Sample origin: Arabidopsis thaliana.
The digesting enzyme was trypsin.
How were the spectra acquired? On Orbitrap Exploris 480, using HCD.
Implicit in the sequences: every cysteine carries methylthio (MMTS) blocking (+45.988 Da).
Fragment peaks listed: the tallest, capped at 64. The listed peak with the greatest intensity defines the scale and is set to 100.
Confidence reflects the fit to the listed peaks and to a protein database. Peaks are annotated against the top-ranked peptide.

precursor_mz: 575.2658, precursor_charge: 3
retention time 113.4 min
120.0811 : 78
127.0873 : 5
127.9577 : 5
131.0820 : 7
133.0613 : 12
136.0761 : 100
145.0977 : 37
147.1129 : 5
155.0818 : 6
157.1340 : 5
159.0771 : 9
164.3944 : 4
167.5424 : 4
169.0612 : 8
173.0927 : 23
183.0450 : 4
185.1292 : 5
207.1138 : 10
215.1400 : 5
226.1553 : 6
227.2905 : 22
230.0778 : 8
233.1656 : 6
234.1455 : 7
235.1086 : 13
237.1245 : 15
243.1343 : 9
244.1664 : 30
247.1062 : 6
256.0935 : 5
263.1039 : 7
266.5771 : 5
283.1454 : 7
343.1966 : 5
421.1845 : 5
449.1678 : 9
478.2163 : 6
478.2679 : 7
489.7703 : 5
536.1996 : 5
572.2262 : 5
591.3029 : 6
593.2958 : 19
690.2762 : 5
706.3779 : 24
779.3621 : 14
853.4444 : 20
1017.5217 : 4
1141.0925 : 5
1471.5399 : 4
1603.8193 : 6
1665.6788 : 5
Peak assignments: y1 +K (147.1129); y2 +P (244.1664); y4 +SF (478.2679); y5 +D (593.2958); y6 +L (706.3779); y7 +F (853.4444); b2 +FD (263.1039); b4 +AD (449.1678); b5 +S (536.1996); y2-18 (226.1553); b7-18 (690.2762); a2 (235.1086); internal-SA-28 (131.0820); internal-AT-28 (145.0977); internal-AT-18 (155.0818); internal-SA (159.0771); internal-AT (173.0927); imm F (120.0811); imm Y (136.0761)
Top candidate: FDADSATYFLDSFPK
Certainty: very strong
Other possibilities: -
Chemical formula: C81H110N16O26 | Theoretical neutral mass: 1722.7777 Da | Precursor mass error: -1.2 ppm | Share of listed intensity explained: 64% | Cleavages seen: 9 of 14 | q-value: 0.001 | Order not shown by the fragments: F1-D2, A3-D4, A6-Y8, S12-F13